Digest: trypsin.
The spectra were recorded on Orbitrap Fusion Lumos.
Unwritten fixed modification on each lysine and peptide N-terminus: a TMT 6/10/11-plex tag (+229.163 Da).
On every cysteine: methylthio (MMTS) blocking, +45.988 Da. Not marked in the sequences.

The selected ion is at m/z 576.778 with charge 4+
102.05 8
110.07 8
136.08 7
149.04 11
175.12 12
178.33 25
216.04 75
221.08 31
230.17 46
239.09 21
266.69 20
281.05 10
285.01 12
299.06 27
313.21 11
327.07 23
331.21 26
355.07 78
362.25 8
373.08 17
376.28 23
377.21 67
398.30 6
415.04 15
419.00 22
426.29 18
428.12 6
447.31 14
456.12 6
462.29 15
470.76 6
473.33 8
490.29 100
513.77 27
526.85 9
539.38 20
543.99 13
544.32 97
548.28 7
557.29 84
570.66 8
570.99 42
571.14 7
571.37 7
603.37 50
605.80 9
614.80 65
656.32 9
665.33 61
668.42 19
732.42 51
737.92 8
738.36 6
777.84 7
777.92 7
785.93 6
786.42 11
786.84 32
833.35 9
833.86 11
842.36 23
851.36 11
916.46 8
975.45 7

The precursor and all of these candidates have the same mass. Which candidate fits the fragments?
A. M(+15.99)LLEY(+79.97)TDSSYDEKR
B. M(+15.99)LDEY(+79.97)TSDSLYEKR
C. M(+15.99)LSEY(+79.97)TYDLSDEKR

(A)
Matching b and y ions: 14 for A, 5 for B and 5 for C.

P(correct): 0.95
Peak identities: 102.05 immonium E; 136.08 immonium Y; 175.12 y1; 216.04 immonium Y(ph); 230.17 whole tag; 266.69 y2++; 331.21 y3++; 355.07 internal-EY(+79.97)-H2O; 373.08 internal-EY(+79.97); 377.21 b1; 426.29 b2-CH4SO; 462.29 a2; 490.29 b2; 513.77 y6++; 539.38 b3-CH4SO; 548.28 y7-H2O++; 557.29 y7++; 603.37 b3; 605.80 y8-H2O++; 614.80 y8++; 656.32 y9-H2O++; 665.33 y9++; 668.42 b4-CH4SO; 732.42 b4; 777.84 y10-H2O++; 786.84 y10++; 842.36 y11-H2O++; 851.36 y11++; 975.45 b5